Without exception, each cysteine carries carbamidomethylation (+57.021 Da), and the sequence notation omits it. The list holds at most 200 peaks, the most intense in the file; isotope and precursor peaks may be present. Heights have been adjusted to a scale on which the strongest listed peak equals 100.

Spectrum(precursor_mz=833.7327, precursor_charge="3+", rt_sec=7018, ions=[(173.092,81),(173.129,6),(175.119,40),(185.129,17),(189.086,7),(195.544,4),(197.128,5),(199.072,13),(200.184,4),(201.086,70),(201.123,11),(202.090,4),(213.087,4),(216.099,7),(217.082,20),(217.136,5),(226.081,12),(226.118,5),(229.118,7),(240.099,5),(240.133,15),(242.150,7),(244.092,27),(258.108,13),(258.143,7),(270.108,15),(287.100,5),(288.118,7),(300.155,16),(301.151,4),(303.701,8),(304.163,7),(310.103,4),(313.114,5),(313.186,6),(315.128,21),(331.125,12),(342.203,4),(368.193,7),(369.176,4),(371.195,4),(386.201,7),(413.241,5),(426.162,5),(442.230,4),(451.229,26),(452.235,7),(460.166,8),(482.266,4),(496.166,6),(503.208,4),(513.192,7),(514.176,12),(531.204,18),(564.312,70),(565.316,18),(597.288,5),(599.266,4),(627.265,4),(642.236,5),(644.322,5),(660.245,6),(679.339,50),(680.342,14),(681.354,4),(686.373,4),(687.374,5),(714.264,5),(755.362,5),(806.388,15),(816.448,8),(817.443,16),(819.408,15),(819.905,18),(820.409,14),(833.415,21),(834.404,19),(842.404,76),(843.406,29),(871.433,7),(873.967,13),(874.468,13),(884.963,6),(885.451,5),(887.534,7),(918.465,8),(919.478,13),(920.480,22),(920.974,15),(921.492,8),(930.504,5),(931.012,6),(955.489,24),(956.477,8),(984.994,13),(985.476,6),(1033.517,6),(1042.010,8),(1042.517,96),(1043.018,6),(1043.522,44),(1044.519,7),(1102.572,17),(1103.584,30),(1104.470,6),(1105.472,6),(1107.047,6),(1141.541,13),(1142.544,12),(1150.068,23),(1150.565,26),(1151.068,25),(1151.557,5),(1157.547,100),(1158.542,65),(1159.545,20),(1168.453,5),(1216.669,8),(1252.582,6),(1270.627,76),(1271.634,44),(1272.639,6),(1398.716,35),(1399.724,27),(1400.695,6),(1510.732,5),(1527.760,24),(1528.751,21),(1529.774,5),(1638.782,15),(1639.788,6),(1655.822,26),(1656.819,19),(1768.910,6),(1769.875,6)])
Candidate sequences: {"AESENEAIQEKIDSLYDIFER": "99%"}
Mods: none | Calculated mass: 2498.1813 Da | Error: -2.0 ppm | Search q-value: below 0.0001 | Protein match: Septation ring formation regulator EzrA (ezrA, Q8DTQ3) | Protein's organism: Streptococcus mutans | Neutral mass: 2498.176 Da
Peak identities: a2 (173.092); SL-CO internal (173.129); y1 (175.119); AI internal (185.129); ES-CO internal (189.086); ES-H2O internal (199.072); b2 (201.086); SL internal (201.123); b2 13C (202.090); EN-CO internal (216.099); ES internal (217.082); EN-H2O internal (226.081); y3^2+ (226.118); ID internal (229.118); QE-H2O internal (240.099); EK-H2O internal (240.133); IQ internal (242.150); EN internal (244.092); QE internal (258.108); EK internal (258.143); b3-H2O (270.108); b3 (288.118); y2 (304.163); SEN-H2O internal (313.114); AIQ internal (313.186); NEA internal (315.128); SEN internal (331.125); QEK-H2O internal (368.193); QEK internal (386.201); EAIQ internal (442.230); y3 (451.229); y3 13C (452.235); ESEN internal (460.166); a5 (503.208); b5-H2O (513.192); b5-NH3 (514.176); b5 (531.204); y4 (564.312); y4 13C (565.316); b6-H2O (642.236); b6 (660.245); y5 (679.339); y5 13C (680.342); b7-NH3 (714.264); y13-H2O^2+ (819.408); y13-NH3^2+ (819.905); y13-NH3^2+ 13C (820.409); y6 (842.404); y6 13C (843.406); y14^2+ (884.963); y15^2+ (920.480); y15^2+ 13C (920.974); y7 (955.489); y16^2+ (984.994); y17^2+ (1042.010); y8 (1042.517); y8 13C (1043.522); y8 13C2 (1044.519); y19-NH3^2+ (1141.541); y9 (1157.547); y9 13C (1158.542); y9 13C2 (1159.545); y10 (1270.627); y10 13C (1271.634); y10 13C2 (1272.639); y11 (1398.716); y11 13C (1399.724); y12-NH3 (1510.732); y12 (1527.760); y12 13C (1528.751); y13-NH3 (1638.782); y13-NH3 13C (1639.788); y13 (1655.822); y13 13C (1656.819); y14 (1768.910)

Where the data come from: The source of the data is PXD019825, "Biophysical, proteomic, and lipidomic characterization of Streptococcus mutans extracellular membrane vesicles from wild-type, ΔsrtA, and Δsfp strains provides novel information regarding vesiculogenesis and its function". Taxon: Streptococcus mutans serotype C. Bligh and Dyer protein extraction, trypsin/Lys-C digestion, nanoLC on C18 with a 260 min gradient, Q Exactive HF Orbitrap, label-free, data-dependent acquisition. For digestion, trypsin was used. Measured on Q Exactive HF.